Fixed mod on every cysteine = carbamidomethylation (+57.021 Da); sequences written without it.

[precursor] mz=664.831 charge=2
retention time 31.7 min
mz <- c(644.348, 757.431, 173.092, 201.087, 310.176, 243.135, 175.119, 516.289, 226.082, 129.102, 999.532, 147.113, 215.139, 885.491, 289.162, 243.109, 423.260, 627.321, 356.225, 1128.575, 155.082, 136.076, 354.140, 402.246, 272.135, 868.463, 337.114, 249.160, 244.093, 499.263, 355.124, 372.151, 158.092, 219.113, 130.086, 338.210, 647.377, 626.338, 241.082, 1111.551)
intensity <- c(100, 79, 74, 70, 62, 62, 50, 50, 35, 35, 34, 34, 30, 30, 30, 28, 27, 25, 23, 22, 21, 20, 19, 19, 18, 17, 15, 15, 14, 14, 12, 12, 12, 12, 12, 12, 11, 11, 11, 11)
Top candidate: AEENQIQNLNR - 0.99
Mods: none; Theoretical neutral mass: 1327.6480 Da; Bond coverage: 9 of 10; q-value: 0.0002; From protein: Uncharacterized protein (TDE_2244, Q73KH4); Residues: 340-350
Fragment annotation: 175.119 [y1 +R], 289.162 [y2 +N], 402.246 [y3 +L], 516.289 [y4 +N], 644.348 [y5 +Q], 757.431 [y6 +I], 885.491 [y7 +Q], 999.532 [y8 +N], 1128.575 [y9 +E], 201.087 [b2 +AE], 158.092 [y1-NH3], 272.135 [y2-NH3], 499.263 [y4-NH3], 627.321 [y5-NH3], 868.463 [y7-NH3], 1111.551 [y9-NH3], 173.092 [a2], 226.082 [int(EN-H2O)], 243.109 [int(NQ)], 244.093 [int(EN)], 354.140 [int(ENQ-H2O)], 372.151 [int(ENQ)]

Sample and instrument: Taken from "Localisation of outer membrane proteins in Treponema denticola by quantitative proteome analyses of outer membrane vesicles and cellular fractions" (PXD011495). The analysed material came from Treponema denticola ATCC 35405. Sample conditions: strain: ATCC 35405. The protease used was trypsin. Recorded on Q Exactive.